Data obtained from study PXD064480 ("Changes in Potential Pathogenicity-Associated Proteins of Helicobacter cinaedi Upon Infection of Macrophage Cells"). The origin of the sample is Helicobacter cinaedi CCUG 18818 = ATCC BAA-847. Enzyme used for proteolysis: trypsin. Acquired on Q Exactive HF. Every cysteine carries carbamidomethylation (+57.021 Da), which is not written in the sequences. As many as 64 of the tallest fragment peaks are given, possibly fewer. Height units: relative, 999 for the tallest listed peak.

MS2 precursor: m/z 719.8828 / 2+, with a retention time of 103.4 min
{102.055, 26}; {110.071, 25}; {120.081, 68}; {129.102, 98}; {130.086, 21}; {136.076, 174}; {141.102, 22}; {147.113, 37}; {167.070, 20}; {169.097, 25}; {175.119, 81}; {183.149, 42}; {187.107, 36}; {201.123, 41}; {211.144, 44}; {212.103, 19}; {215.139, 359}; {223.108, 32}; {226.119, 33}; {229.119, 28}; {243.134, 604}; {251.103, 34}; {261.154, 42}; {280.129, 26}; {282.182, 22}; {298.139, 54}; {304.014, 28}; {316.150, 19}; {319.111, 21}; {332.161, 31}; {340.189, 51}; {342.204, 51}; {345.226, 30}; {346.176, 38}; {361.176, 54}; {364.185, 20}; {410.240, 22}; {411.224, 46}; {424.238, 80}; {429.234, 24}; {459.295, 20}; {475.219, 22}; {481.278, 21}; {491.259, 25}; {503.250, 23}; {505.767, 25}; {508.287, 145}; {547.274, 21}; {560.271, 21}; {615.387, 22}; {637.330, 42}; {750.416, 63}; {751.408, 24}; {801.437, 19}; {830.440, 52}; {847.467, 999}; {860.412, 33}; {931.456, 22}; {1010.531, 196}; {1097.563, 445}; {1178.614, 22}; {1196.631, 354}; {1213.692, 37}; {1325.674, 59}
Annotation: 102.055: imm. E, 136.076: imm. Y, 169.097: internal VS-H2O, 175.119: y1, 183.149: internal PL-CO, 187.107: internal VS, 201.123: internal EV-CO, 211.144: internal PL, 215.139: a2, 223.108: internal SY-CO, 229.119: internal EV, 243.134: b2, 251.103: internal SY, 298.139: internal EVS-H2O, 316.150: internal EVS, 340.189: internal PLE, 342.204: b3, 345.226: y3, 411.224: b4-H2O, 424.238: y7^2, 429.234: b4, 491.259: y4-NH3, 503.250: internal YPLE, 505.767: y8^2, 508.287: y4, 560.271: internal PLEYG, 637.330: y5, 750.416: y6, 830.440: y7-NH3, 847.467: y7, 1010.531: y8, 1097.563: y9, 1178.614: y10-H2O, 1196.631: y10, 1325.674: y11
Peptide matches:
- IEVSYPLEYGIR	very strong, 99%
Modified residues: none
Formula: C67H103N15O20
Error: +0.5 ppm
Bonds covered: 10 of 11
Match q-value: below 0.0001
Protein: YhcH/YjgK/YiaL family protein (HCBAA847_0991, A0AAI8MMA6)
Measured neutral mass: 1437.751 Da